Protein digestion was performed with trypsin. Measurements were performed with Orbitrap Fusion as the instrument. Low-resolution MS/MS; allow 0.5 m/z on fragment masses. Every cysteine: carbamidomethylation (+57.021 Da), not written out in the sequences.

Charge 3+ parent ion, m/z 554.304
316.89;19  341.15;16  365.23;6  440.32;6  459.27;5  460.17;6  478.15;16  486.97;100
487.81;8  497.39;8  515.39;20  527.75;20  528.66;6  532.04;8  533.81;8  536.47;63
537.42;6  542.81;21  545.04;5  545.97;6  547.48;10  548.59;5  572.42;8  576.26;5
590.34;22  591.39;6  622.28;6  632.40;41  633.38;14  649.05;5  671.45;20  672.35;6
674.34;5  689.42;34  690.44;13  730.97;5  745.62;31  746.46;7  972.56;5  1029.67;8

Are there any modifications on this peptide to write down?
No reportable modification.

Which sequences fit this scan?
ISIFEVPDQPGIAFK (very high, 99%)

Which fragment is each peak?
316.89  y6++
365.23  y3
486.97  y9++
515.39  b9++
527.75  y10-NH3++ or y10-H2O++
536.47  y10++
572.42  b5-H2O
590.34  b5
591.39  b5 M+1
632.40  y6
633.38  y6 M+1
649.05  b12++
671.45  b6-H2O
672.35  b6-H2O M+1
674.34  y12++
689.42  b6
690.44  b6 M+1
730.97  y13++
972.56  y9
1029.67  b9

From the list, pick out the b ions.
b5, b6, b9 and b12.

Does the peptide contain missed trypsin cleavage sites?
No, none.